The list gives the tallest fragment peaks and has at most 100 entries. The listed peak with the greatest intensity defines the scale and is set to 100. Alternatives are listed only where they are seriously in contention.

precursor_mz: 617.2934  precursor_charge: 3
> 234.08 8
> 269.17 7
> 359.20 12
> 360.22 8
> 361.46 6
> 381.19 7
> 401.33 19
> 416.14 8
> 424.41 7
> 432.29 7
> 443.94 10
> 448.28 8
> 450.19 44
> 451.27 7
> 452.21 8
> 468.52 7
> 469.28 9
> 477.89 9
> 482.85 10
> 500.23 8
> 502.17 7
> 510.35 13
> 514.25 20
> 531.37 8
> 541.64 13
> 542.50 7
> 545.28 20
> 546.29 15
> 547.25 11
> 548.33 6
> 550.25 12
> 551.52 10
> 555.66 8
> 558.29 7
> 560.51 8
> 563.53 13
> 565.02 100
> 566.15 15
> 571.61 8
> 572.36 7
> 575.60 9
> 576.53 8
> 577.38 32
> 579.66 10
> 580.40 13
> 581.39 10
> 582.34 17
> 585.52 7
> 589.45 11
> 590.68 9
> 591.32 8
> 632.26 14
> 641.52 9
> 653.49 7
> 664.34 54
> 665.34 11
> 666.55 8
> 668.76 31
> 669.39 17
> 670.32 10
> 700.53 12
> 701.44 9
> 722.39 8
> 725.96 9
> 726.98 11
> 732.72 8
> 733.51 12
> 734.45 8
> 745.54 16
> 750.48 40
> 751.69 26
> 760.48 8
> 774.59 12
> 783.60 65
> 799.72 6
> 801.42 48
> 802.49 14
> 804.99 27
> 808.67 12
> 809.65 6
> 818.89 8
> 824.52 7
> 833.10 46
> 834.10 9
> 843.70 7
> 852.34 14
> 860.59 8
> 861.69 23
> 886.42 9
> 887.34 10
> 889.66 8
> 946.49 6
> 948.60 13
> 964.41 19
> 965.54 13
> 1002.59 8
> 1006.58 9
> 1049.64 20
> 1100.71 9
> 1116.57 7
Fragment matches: 450.19 = y3 +FQR | 664.34 = y5 +VD | 801.42 = y6 +H | 401.33 = y6++ | 964.41 = y7 +Y | 482.85 = y7++ | 668.76 = y10++ +GEW | 783.60 = y12++ +ND | 833.10 = y13++ +V | 514.25 = b4 | 886.42 = b7 +GEW | 443.94 = b7++ | 432.29 = y3-H2O | 381.19 = b3-H2O | 774.59 = b12++ or y12-H2O++ | 451.27 = y3 isotope | 665.34 = y5 isotope | 802.49 = y6 isotope | 965.54 = y7 isotope
Putative peptide: [Carbamidomethyl]-KVNDGEWYHVDFQR
Assignment confidence: 40%
Competing matches: K[Carbamidomethyl]VNDGEWYHVDFQR 25%
The site of the modification is ambiguous.
Neutral mass: 1848.858 Da

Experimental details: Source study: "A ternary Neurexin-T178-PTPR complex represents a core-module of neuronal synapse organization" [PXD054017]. Species listed for the study: Mus musculus and Rattus norvegicus. The sample: material: brain membrane fraction; treatment: affinity purification with anti-NRX1-3; method: Orbitrap Elite, CID top10. Enzyme: trypsin. Low-resolution MS/MS; allow 0.5 m/z on fragment masses.